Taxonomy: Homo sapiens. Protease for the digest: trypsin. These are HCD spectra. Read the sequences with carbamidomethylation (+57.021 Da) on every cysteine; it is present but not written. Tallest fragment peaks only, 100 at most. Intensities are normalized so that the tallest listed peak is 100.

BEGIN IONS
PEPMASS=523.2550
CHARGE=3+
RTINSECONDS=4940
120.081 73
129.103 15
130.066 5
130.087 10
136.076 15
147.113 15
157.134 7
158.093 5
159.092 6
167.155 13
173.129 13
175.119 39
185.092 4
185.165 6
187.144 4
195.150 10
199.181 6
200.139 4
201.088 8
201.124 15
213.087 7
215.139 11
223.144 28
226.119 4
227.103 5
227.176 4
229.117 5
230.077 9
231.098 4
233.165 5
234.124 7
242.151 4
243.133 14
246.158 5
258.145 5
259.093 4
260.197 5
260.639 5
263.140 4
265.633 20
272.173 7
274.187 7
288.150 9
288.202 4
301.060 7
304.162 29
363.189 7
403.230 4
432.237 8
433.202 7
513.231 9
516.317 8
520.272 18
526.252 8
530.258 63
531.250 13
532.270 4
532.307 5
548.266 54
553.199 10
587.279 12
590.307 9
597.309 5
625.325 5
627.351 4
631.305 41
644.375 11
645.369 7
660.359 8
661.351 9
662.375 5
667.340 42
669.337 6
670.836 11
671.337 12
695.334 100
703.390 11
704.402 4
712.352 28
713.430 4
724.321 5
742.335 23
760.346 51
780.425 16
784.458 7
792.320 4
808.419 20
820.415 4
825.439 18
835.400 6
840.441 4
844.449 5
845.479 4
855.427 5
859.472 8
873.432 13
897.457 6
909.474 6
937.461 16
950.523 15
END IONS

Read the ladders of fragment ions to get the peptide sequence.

Precursor m/z = 523.2550, charge = 3+, neutral mass = 1566.743 Da.

y series, reading in from the C-terminus, initial value water plus a proton (19.018):
y1 175.119: +156.101 = R
y2 304.162: +129.043 = E
y3 433.202: +129.040 = E
y4 530.258: +97.056 = P
y5 631.305: +101.047 = T
y6 760.346: +129.041 = E
y7 873.432: +113.086 = L/I
Between the last y ion and the whole peptide (MH+): 694.32 = a gap that this step does not resolve

b ladder, starting at 1.007 for a proton, read from the N-terminus:
b2 288.150: +287.143 = possibly M + R, or T + W
b4 548.266: +260.116 = possibly L/I + M(+15.99), or P + Y
b5 695.334: +147.068 = F
b6 808.419: +113.085 = L/I
b7 937.461: +129.042 = E

Together the steps give (287.143 Da)(260.116 Da)FLETPEER, with each open stretch written as its mass. Read L as L or I.

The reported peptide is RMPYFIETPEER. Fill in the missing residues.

- RM: calculated 287.142, observed 287.143
- PY: calculated 260.116, observed 260.116
Peptide mass: 1566.750 Da (calculated).

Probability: 99%
What each peak is: 120.081 = immonium F; 136.076 = immonium Y; 158.093 = y1-NH3; 175.119 = y1; 213.087 = int. ET-H2O; 215.139 = int. IE-CO; 227.103 = int. PE; 231.098 = int. ET; 243.133 = int. IE; 259.093 = int. EE; 265.633 = y4++; 288.150 = b2; 304.162 = y2; 433.202 = y3; 513.231 = y4-NH3; 520.272 = a4; 530.258 = y4; 548.266 = b4; 631.305 = y5; 667.340 = a5; 695.334 = b5; 742.335 = y6-H2O; 760.346 = y6; 780.425 = a6; 808.419 = b6; 855.427 = y7-H2O; 873.432 = y7; 937.461 = b7